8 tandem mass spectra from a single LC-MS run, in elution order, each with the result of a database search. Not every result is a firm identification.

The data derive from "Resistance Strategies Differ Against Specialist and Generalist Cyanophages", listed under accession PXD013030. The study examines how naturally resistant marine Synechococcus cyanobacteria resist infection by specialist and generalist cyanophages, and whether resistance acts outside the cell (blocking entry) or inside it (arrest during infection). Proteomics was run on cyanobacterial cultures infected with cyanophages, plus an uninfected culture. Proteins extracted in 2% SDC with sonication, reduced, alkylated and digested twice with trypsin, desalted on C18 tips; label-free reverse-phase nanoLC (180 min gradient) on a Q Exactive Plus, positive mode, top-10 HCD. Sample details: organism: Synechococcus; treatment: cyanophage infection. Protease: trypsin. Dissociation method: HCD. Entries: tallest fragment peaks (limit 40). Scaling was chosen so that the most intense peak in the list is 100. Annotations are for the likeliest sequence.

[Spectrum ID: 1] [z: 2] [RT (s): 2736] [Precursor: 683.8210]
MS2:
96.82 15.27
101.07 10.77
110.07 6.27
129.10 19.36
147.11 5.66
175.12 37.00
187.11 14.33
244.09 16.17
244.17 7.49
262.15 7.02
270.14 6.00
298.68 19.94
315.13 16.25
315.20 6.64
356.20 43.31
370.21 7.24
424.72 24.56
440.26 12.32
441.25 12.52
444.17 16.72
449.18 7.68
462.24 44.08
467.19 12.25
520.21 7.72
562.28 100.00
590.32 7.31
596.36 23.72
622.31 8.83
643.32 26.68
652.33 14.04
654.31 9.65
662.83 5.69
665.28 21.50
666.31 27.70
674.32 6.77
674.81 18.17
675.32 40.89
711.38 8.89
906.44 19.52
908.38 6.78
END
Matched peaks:
a1+	101.07
y1+	175.12
b2+	244.09
b3+	315.13
y6++	356.20
y4+	440.26
b4+	444.17
y8++	462.24
y10++	562.28
y5+	596.36
parent-H2O++	674.81
y6+	711.38
y8-NH3+	906.44
Hits:
1) (+57.02)-ADAEPDDRPAPR (confidence 0.65)
2) AD(+57.02)AEPDDRPAPR (confidence 0.05)
Too few site-determining ions to place the modification firmly.

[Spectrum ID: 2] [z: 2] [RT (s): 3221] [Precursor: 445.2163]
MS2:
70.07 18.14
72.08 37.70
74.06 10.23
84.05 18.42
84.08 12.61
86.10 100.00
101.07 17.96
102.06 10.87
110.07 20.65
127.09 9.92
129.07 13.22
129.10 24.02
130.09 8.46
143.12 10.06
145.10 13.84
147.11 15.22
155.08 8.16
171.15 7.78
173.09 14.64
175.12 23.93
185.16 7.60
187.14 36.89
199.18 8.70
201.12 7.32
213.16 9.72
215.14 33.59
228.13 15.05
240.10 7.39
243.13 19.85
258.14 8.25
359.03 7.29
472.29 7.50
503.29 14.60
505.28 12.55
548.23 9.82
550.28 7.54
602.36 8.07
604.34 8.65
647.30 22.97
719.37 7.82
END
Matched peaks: -
Hits: none found

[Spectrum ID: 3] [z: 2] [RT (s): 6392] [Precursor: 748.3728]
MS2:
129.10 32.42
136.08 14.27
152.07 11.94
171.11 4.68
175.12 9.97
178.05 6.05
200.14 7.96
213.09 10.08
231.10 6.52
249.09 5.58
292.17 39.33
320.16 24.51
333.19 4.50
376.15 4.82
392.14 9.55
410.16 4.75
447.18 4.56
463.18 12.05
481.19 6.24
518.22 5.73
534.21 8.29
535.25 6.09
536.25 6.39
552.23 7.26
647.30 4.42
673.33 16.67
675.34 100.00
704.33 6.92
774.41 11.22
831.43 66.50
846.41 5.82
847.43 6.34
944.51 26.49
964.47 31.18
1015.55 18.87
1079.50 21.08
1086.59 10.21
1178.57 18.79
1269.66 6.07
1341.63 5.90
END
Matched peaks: -
Hits: unknown

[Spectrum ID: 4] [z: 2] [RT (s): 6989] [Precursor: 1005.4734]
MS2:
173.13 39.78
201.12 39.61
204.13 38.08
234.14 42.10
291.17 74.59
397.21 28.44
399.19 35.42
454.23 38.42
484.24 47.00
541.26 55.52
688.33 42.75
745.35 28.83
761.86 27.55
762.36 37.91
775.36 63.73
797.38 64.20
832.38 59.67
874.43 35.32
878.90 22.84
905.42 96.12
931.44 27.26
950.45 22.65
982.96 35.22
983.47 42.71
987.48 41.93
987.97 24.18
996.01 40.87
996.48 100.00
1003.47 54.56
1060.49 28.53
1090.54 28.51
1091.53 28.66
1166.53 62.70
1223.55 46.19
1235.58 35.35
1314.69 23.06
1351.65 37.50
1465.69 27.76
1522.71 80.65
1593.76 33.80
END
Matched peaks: -
Hits: none found

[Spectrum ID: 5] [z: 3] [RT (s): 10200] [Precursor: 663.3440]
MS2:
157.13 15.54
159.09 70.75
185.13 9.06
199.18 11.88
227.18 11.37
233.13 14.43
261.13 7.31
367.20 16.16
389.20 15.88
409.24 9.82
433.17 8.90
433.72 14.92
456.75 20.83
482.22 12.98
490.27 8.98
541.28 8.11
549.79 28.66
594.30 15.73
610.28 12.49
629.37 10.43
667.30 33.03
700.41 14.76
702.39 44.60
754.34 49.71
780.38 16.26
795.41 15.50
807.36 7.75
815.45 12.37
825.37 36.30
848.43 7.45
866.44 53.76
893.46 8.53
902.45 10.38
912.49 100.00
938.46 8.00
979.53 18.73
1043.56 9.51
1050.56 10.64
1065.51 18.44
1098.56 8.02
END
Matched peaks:
a2+	157.13
b2+	185.13
y3+	367.20
internal PPLT	409.24
y4+	482.22
y6+	610.28
y7+	667.30
y8+	754.34
y9-H2O+	807.36
y9+	825.37
y19++	902.45
y10+	938.46
b10+	979.53
b11+	1050.56
Hits:
1) ALPPLTPMTGALASGGAN(+0.98)GYK (confidence 0.90)
Precursor error: +0.9 ppm | Explained intensity: 31%

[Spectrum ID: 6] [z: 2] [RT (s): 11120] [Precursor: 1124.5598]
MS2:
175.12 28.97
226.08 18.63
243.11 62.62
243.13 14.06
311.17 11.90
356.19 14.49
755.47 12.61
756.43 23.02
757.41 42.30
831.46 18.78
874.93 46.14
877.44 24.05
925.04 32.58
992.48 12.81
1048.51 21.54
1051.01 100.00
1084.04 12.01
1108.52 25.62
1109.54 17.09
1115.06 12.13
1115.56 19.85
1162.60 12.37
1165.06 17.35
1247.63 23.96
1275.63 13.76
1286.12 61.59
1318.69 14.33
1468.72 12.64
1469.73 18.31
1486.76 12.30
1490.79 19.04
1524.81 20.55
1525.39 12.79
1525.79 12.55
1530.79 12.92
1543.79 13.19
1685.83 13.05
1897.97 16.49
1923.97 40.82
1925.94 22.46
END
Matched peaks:
y1+	175.12
y7+	877.44
y19-NH3++	992.48
y9+	1048.51
y11+	1275.63
y13-NH3+	1468.72
y13-NH3+ iso1	1469.73
y14-H2O+	1524.81
y14-NH3+	1525.79
Hits:
1) LMNGADTGPINLGNPDEFTIR isolated at M+3 (confidence 0.50)
2) GANLSGANLREVELTEANFSR (confidence 0.20)
3) LMNGADTGPIN(+0.98)LGNPDEFTIR isolated at M+2 (confidence 0.05)

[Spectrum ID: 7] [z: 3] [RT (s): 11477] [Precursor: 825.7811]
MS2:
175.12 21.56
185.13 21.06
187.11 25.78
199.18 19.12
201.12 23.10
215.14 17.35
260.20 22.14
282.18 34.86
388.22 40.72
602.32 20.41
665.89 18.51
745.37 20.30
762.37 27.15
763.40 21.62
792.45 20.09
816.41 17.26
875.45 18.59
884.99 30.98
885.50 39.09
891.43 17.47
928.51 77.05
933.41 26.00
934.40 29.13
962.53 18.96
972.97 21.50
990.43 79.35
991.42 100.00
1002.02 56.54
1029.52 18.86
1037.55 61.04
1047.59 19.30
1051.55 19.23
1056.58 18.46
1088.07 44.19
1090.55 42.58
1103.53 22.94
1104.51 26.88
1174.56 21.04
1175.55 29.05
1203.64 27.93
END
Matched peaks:
b2+	187.11
y2+	260.20
b3-H2O+	282.18
y14++	792.45
y16++	884.99
y16++ iso1	885.50
y17++	928.51
y18++	1002.02
y19++	1037.55
y20++	1088.07
Hits:
1) VSLTAM(+15.99)SGQANEGELKELNLILK isolated at M+1 (confidence 0.90)
Explained intensity: 33%

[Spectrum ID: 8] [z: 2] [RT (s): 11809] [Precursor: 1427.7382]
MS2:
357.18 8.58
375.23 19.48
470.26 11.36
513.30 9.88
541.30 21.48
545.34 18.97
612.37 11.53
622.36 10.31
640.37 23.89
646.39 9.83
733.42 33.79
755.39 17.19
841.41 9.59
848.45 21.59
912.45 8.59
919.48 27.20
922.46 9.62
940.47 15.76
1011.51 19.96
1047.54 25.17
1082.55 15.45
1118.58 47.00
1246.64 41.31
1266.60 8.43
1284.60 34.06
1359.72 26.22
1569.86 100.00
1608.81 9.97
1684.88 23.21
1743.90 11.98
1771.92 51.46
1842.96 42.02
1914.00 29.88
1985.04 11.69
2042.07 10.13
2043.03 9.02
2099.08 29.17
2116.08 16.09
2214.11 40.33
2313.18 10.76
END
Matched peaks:
b4+	357.18
y3+	375.23
b5+	470.26
a6+	513.30
b6+	541.30
y5+	545.34
a7+	612.37
b7-H2O+	622.36
b7+	640.37
y6+	646.39
y7+	733.42
b8+	755.39
y8+	848.45
y9+	919.48
b11-H2O+	922.46
b11+	940.47
b12+	1011.51
y10+	1047.54
b13+	1082.55
y11+	1118.58
y12+	1246.64
b15-H2O+	1266.60
b15+	1284.60
y13+	1359.72
y15+	1569.86
y16+	1684.88
y17+	1771.92
y18+	1842.96
y19+	1914.00
y20+	1985.04
y21+	2042.07
y22+	2099.08
y23+	2214.11
y24+	2313.18
Hits:
1) GLGELAVDGGAAASDPLLQAQADSTGLTVR isolated at M+1 (confidence 0.99)
Explained intensity: 93%